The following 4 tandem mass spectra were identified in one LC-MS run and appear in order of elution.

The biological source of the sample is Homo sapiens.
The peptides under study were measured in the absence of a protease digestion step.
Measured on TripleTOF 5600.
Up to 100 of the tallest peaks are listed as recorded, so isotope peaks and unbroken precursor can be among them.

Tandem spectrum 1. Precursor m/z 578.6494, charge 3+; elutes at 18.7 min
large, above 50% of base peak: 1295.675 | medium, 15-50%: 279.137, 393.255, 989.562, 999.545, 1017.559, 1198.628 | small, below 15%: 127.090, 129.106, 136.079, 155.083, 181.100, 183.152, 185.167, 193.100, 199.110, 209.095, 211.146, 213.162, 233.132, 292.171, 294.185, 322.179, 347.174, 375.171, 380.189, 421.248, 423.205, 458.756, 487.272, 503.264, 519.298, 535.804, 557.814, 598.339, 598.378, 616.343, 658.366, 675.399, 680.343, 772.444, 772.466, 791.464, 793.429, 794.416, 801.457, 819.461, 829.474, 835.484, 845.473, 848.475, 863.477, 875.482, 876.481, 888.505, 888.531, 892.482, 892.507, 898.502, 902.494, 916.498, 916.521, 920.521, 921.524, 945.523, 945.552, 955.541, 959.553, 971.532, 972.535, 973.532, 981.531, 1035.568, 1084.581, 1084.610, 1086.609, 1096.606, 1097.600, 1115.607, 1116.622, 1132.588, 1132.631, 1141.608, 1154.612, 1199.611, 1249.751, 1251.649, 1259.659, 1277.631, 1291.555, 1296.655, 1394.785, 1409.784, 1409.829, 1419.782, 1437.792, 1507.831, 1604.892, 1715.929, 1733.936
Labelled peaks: 279.137 = y2 +PY, 380.189 = y3 +T, 680.343 = y6 +RGS, 793.429 = y7 +I, 1084.581 = y9 +YK, 1141.608 = y10 +G, 1198.628 = y11 +G, 1295.675 = y12 +P, 1507.831 = y14 +IV, 1604.892 = y15 +P, 209.095 = b2-H2O, 322.179 = b3-H2O, 421.248 = b4-H2O, 519.298 = b10-NH3 2+, 1437.792 = b14-H2O, 199.110 = a2, 1733.936 = precursor, 127.090 = internal-PG-CO, 155.083 = internal-PG, 183.152 = internal-PI-CO, 185.167 = internal-IV-CO, 211.146 = internal-PI, 213.162 = internal-IV, 292.171 = internal-YK, 375.171 = internal-PGGY, 503.264 = internal-PGGYK, 616.343 = internal-PGGYKI, 136.079 = imm. Y
Matches:
1) EPIVPGGYKIRGSTPY (99%)
Molecular formula: C80H124N20O23
Source protein: Complement receptor type 2 (CR2, P20023)
Observed mass: 1732.926 Da

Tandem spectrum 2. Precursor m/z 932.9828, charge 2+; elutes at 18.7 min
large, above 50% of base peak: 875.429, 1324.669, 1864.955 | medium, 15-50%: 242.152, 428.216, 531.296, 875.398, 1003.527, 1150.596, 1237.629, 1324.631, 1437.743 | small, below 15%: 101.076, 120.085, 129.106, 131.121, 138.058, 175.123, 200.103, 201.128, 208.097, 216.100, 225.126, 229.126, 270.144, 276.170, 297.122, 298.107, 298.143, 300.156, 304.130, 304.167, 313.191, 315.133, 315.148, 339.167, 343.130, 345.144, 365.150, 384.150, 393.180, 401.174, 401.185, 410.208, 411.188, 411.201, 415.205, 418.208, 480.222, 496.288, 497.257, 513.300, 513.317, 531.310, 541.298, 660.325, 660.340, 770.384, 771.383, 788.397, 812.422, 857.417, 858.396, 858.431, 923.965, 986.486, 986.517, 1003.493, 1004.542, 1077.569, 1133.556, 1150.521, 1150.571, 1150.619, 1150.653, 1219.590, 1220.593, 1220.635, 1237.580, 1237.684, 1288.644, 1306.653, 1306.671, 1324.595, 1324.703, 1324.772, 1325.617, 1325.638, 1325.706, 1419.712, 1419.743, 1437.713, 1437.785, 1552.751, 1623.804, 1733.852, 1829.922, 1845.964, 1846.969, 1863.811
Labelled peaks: 175.123 = y1 +R, 304.167 = y2 +E, 418.208 = y3 +N, 531.296 = y4 +L, 660.325 = y5 +E, 788.397 = y6 +Q, 875.429 = y7 +S, 1003.527 = y8 +K, 1150.596 = y9 +F, 1237.629 = y10 +S, 1324.631 = y11 +S, 1437.743 = y12 +L, 1552.751 = y13 +D, 1623.804 = y14 +A, 812.422 = y14 2+, 242.152 = b2 +LQ, 313.191 = b3 +A, 428.216 = b4 +D, 541.298 = b5 +L, 1077.569 = b10, 401.174 = y3-NH3, 770.384 = y6-H2O, 857.417 = y7-H2O, 858.396 = y7-NH3, 986.486 = y8-NH3, 1133.556 = y9-NH3, 1219.590 = y10-H2O, 1220.593 = y10-NH3, 1306.653 = y11-H2O, 1419.712 = y12-H2O, 1733.852 = y15-H2O, 225.126 = b2-NH3, 410.208 = b4-H2O, 411.188 = b4-NH3, 513.300 = a5, 923.965 = precursor-H2O 2+, 1864.955 = precursor, 200.103 = internal-QA, 201.128 = internal-LS, 216.100 = internal-SQ, 276.170 = internal-FK, 300.156 = internal-ADL, 315.133 = internal-QAD, 345.144 = internal-SQE, 771.383 = y6-H2O iso1, 858.431 = y7-H2O iso1, 1004.542 = y8 iso1
Matches:
1) LQADLSSFKSQELNER (99%)
Molecular formula: C79H129N23O29
Source protein: Low affinity immunoglobulin epsilon Fc receptor (FCER2, P06734)
Observed mass: 1863.951 Da

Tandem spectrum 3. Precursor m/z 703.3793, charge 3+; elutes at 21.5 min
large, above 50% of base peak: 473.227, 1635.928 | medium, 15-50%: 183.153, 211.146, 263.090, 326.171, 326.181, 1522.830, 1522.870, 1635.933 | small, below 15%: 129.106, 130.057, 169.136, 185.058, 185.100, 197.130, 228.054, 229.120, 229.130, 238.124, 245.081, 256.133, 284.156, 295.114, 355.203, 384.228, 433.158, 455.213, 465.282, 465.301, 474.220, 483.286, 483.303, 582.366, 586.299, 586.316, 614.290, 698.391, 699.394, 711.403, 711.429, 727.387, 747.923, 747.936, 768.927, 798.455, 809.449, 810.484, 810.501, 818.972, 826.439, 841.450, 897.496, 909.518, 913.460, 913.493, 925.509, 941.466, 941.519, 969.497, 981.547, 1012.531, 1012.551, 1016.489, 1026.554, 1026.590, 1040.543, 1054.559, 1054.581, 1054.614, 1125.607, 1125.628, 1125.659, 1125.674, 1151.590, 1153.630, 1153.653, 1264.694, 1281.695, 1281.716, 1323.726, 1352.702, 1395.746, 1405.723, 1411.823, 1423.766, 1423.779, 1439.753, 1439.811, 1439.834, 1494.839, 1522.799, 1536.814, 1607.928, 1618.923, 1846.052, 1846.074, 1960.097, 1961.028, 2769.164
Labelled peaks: 263.090 = y2 +DE, 473.227 = y4 +PL, 586.316 = y5 +I, 941.519 = y8 +RQA, 197.130 = b2 +VP, 284.156 = b3 +S, 355.203 = b4 +A, 483.286 = b5 +K, 582.366 = b6 +V, 711.403 = b7 +E, 810.484 = b8 +V, 909.518 = b9 +V, 1323.726 = b12 +EER, 1522.830 = b14 +QA, 1635.928 = b15 +I, 1846.052 = b17 +PL, 1961.028 = b18 +D, 245.081 = y2-H2O, 455.213 = y4-H2O, 465.282 = b5-H2O, 1618.923 = b15-NH3, 809.449 = b15-H2O 2+, 169.136 = a2, 1494.839 = a14, 1607.928 = a15, 1054.581 = precursor 2+, 183.153 = internal-IP-CO, 211.146 = internal-IP, 229.120 = internal-VE, 238.124 = internal-PSA-H2O, 256.133 = internal-PSA, 326.171 = internal-PLD, 384.228 = internal-PSAK, 483.303 = internal-PSAKV
Matches:
1) VPSAKVEVVEERQAIPLDE (99%)
Molecular formula: C92H154N24O32
Source protein: Major vault protein (MVP, Q14764)
Observed mass: 2107.116 Da

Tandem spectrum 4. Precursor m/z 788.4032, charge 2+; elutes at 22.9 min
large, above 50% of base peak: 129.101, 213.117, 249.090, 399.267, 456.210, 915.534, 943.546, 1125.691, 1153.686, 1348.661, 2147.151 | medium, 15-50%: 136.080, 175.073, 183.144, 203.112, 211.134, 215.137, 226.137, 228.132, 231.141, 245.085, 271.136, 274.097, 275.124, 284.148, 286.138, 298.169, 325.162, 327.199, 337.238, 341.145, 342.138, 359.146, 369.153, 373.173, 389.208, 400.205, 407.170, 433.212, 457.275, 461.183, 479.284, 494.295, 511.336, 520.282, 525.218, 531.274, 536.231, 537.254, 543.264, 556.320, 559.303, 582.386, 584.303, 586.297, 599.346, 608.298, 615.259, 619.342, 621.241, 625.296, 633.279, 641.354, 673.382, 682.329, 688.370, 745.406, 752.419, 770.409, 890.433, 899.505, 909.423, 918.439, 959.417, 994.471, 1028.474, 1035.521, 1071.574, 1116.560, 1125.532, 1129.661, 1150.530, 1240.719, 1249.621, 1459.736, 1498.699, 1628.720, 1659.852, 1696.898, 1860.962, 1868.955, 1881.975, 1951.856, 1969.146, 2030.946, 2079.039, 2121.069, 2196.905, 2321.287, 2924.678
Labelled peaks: 536.231 = y5, 633.279 = y6 +P, 994.471 = y9 +PYT, 1150.530 = y10 +R, 1249.621 = y11 +V, 625.296 = y11 2+, 1348.661 = y12 +V, 228.132 = b2 +NL, 327.199 = b3 +V, 582.386 = b5 +VR, 943.546 = b8 +PYT, 1153.686 = b10 +PI, 1240.719 = b11 +S, 615.259 = y6-H2O, 1125.691 = a10, 136.080 = imm. Y
Matches:
1) NLVVRPYTPISSDD (99%)
Molecular formula: C69H110N18O24
Source protein: NADH-cytochrome b5 reductase 3 (CYB5R3, P00387)
Observed mass: 1574.792 Da